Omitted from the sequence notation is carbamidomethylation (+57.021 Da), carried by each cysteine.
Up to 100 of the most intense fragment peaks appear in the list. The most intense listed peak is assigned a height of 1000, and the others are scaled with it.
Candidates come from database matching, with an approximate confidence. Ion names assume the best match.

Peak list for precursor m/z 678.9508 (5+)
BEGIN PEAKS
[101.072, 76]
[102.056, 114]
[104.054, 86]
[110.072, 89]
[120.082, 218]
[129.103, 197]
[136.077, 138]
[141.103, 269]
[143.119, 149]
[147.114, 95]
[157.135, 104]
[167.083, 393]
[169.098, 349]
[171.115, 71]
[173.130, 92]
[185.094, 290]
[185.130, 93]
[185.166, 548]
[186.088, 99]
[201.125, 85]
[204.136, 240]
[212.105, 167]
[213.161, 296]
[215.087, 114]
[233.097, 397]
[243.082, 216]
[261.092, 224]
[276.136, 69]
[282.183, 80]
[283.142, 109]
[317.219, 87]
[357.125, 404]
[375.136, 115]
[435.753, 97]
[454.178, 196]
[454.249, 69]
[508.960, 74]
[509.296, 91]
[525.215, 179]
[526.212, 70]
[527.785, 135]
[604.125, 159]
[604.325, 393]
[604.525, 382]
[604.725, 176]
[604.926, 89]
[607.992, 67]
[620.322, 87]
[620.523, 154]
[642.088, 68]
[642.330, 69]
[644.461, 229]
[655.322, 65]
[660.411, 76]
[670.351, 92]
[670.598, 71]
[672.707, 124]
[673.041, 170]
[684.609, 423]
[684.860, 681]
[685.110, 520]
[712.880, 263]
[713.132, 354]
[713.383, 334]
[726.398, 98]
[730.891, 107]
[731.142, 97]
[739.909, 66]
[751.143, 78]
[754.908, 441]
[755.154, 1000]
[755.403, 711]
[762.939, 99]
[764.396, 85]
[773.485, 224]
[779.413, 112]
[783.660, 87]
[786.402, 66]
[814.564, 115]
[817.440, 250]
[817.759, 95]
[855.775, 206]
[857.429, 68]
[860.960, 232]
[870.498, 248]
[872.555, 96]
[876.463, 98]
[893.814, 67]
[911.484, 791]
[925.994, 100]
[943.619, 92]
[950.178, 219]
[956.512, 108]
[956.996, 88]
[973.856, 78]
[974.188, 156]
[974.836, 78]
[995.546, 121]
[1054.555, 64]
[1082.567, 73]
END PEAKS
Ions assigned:
147.114,y1 +K
204.136,y2 +G
317.219,y3 +I
773.485,y7
872.555,y8 +V
762.939,y13^2
508.960,y13^3
956.512,y17^2
726.398,y19^3 +HK
817.440,y21^3 +CL
855.775,y22^3 +D
950.178,y25^3 +LGI
973.856,y26^3 +A
604.125,y27^5 +P
261.092,b2 +EM
375.136,b3 +N
129.103,y1-H2O
243.082,b2-H2O
357.125,b3-H2O
454.178,b4-H2O
525.215,b5-H2O
102.056,a1
233.097,a2
282.183,internal-PAL
283.142,internal-NPA
526.212,internal-DCLH
101.072,immonium Q
104.054,immonium M
110.072,immonium H
509.296,y13^3 13C
604.325,y27^5 13C
604.525,y27^5 13C2
604.725,y27^5 13C3
974.188,y26^3 13C
Candidate sequences:
1. EMNPALGIDCLHKGTNDMKQQHVIETLIGK 0.90
Elemental formula: C144H240N42O46S3 | Calculated monoisotopic mass: 3389.6894 Da | Error: +8.3 ppm | Share of listed intensity explained: 31% | Bond coverage: 14 of 29 | From protein: T-complex protein 1 subunit epsilon (CCT5, P48643) | Organism: Homo sapiens | Measured neutral mass: 3389.718 Da

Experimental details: The sample comes from Homo sapiens. Sample conditions: extract: whole proteome; method: triplex SILAC (light/medium/heavy), basic reversed-phase fractionation, Q Exactive; silac mix: light DMSO, medium lenalidomide 1 uM, heavy lenalidomide 10 uM; fraction: 19. Digested with trypsin. Method used for fragmentation: HCD.